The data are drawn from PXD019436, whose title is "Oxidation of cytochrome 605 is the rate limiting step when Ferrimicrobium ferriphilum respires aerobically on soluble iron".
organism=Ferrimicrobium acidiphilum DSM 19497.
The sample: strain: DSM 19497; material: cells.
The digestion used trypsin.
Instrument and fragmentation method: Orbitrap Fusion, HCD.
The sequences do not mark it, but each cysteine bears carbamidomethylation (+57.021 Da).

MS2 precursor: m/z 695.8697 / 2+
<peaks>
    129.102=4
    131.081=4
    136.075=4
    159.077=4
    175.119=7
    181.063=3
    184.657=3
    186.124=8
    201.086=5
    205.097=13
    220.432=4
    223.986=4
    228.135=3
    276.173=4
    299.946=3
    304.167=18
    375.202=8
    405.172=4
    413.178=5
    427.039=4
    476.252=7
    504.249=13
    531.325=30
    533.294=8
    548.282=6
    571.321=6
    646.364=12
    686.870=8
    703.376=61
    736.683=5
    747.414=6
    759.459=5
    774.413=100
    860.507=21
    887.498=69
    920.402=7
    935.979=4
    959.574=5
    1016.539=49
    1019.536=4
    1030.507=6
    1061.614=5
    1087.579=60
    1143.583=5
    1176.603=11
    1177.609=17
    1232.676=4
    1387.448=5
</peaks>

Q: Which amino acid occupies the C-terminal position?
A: R, that is, arginine.

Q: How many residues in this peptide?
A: It has 14 residues.

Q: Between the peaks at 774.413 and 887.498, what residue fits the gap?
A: That is a gap of 113.085, so it matches leucine or isoleucine (L/I) (residue mass 113.084).

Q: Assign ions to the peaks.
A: 175.119 (y1), 201.086 (AE internal), 205.097 (b2), 228.135 (GVA internal), 276.173 (a3), 304.167 (b3), 375.202 (b4), 476.252 (a5), 504.249 (b5), 531.325 (y5), 686.870 (prec-H2O++), 703.376 (y7), 774.413 (y8), 887.498 (y9), 1016.539 (y10), 1087.579 (y11)

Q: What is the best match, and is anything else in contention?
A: FGVAEIAGDGSVLR (0.99)

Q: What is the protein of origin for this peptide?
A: Glucose-1-phosphate thymidylyltransferase (rmlA, A0A0D8FY68), residues 143 to 156.

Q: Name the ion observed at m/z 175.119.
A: Ion y1 is the peak at m/z 175.119: the last residue (R), charge 1+.